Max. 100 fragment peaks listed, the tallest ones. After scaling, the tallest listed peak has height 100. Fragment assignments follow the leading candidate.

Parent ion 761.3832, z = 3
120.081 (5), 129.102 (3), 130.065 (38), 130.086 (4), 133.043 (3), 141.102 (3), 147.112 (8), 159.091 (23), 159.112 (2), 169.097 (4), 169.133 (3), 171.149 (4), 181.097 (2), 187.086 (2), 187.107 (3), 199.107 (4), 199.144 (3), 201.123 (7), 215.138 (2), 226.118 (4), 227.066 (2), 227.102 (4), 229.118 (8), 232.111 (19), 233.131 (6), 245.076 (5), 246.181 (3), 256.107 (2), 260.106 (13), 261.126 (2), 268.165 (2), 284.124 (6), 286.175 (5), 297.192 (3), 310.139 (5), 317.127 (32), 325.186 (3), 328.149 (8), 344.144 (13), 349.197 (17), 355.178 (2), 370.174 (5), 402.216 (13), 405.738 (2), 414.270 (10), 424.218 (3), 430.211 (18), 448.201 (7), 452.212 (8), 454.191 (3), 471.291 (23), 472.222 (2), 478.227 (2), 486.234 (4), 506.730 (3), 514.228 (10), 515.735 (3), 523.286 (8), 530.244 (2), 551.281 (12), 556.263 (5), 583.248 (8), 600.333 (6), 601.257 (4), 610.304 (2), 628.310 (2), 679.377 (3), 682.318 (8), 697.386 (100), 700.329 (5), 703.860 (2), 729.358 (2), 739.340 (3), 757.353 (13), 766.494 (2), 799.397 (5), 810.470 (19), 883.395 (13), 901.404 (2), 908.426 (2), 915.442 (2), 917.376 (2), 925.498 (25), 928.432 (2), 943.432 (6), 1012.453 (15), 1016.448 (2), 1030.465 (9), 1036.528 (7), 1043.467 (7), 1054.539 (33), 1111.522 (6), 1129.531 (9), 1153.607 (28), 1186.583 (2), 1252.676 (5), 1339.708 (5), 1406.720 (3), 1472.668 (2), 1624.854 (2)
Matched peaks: y1 (147.112), y2 (246.181), y3++ (159.112), y4 (414.270), y5 (471.291), y6 (600.333), y7 (697.386), y7++ (349.197), y8 (810.470), y8++ (405.738), y9 (925.498), y10 (1054.539), y11 (1153.607), y12 (1252.676), y13 (1339.708), b2 (260.106), b3 (317.127), b4 (430.211), b6 (628.310), b7 (757.353), b8 (943.432), b9 (1030.465), b10 (1129.531), b13 (1472.668), y1-H2O (129.102), y1-NH3 (130.086), y7-H2O (679.377), y10-H2O (1036.528), b6-H2O (610.304), b7-H2O (739.340), b9-H2O (1012.453), b10-H2O (1111.522), a1 (133.043), a2 (232.111), a4 (402.216), a7 (729.358), a8 (915.442), int. PA-CO (141.102), int. PA (169.097), int. VV-CO (171.149), int. PT-H2O (181.097), int. SV (187.107), int. PT (199.107), int. VV (199.144), int. VE-CO (201.123), int. GPA (226.118), int. ED-H2O (227.066), int. PE (227.102), int. VE (229.118), int. ED (245.076), int. GIP (268.165), int. PEG (284.124), int. SVV (286.175), int. PTE-H2O (310.139), int. GPAV (325.186), int. PTE (328.149), int. VED (344.144), int. PEGPA (452.212), int. PTEW (514.228), int. PEGPAV (551.281), int. PTEWS (601.257), int. PTEWSV (700.329), imm. W (159.091)
Potential peptides:
  C[Carbamidomethyl]VGIPTEWSVVEDLPEGPAVK [confident, 99%]
Modifications: carbamidomethylation on C1 | Monoisotopic mass: 2281.1300 Da | Intensity explained: 79% | Bond coverage: 18 of 20 | Peptide ends: one end was not made by the enzyme

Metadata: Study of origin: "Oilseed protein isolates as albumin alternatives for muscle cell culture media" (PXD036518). Sample details: organism: Glycine max; material: soybean protein isolate; extract: alkaline extraction, acid precipitation, soluble at pH 7.2, ultrafiltration 3 kDa. Proteolysis: trypsin. The mass spectrometer used was Orbitrap Exploris 480, with HCD as the fragmentation method.